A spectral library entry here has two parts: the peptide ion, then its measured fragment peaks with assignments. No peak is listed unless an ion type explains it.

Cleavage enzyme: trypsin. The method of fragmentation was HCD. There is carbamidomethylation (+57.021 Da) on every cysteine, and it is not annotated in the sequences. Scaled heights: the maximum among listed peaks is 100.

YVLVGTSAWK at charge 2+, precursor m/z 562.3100
(147.112 15%) y1
(159.092 7%) imm W
(185.165 16%) int. VL-CO
(213.159 4%) int. VL
(235.144 100%) a2
(263.139 57%) b2
(333.192 16%) y2
(376.224 7%) b3
(491.264 13%) y4
(649.330 36%) y6
(748.398 29%) y7
(861.478 52%) y8
Estimated confidence: 99%